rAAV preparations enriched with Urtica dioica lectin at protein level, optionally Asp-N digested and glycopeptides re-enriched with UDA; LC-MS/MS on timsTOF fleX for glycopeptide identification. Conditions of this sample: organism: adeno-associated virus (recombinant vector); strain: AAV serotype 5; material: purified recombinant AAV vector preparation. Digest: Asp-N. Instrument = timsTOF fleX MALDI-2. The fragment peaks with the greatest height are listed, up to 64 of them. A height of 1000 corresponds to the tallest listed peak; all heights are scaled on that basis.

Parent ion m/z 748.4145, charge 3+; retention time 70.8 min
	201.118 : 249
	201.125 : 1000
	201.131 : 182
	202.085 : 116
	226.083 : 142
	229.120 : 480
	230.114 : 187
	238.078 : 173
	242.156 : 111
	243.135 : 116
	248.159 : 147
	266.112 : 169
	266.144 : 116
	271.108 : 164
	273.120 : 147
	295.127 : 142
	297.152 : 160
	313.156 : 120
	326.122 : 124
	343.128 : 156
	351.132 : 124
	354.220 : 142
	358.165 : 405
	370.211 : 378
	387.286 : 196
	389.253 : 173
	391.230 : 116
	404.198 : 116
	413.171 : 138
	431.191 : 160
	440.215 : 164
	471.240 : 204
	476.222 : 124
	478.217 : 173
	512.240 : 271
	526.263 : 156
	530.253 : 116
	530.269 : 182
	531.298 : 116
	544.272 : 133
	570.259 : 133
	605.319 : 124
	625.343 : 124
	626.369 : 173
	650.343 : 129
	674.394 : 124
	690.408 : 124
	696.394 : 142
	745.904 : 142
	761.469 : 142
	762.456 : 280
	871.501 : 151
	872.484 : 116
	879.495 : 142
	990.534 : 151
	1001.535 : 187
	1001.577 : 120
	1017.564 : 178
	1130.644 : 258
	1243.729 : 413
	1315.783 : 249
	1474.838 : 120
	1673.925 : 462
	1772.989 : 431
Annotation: 389.25 y3 +KNK, 690.41 y6 +TTV, 1017.56 y9 +QQA, 1130.64 y10 +I, 1243.73 y11 +L, 1673.93 y16, 1772.99 y17 +V, 229.12 b2 +DI, 358.17 b3 +E, 471.24 b4 +L, 871.50 y8-H2O, 872.48 y8-NH3, 201.13 a2, 230.11 SAA internal, 273.12 NSA internal, 370.21 IQQ internal
Peptide candidates:
1. DIELVSNSAALIQQATTVKNK (fairly high, 90%)
PTMs: none | Chemical formula: C96H167N27O34 | Calculated mass: 2242.2169 Da | Error: +2.1 ppm | Share of listed intensity explained: 41% | Bond coverage: 9 of 20 | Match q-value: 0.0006 | Observed mass: 2242.222 Da | Order taken from the database: D1-I2, S6-A10, Q13-A15, T16-V18, K19-K21